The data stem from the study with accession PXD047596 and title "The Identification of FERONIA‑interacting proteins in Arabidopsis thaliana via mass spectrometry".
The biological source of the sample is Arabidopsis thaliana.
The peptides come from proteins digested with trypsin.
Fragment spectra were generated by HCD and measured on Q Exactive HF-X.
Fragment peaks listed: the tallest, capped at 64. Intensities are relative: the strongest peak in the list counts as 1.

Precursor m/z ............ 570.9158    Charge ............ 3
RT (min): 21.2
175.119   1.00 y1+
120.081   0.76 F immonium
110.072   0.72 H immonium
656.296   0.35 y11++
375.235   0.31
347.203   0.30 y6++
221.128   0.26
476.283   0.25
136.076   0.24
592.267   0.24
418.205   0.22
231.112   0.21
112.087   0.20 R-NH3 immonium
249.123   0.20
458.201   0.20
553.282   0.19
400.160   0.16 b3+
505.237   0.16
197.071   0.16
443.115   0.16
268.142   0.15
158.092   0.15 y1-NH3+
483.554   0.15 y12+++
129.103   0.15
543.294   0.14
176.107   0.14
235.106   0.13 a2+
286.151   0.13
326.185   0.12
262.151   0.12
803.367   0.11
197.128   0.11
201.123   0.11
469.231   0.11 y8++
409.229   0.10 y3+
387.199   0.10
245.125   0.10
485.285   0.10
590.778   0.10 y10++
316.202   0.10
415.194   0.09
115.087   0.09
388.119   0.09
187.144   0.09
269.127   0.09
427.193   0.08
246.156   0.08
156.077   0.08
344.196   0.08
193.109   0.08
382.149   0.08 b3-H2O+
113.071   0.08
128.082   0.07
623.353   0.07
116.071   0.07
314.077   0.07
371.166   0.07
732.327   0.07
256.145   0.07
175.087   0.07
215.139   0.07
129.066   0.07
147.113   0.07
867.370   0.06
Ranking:
1. DFHMQDEDAGRPHR | highly likely, 90%
Modifications: none; Chemical formula: C70H103N25O24S; Monoisotopic mass: 1709.7329 Da; Mass error: -4.3 ppm; Share of listed intensity explained: 41%; Bonds covered: 7 of 13; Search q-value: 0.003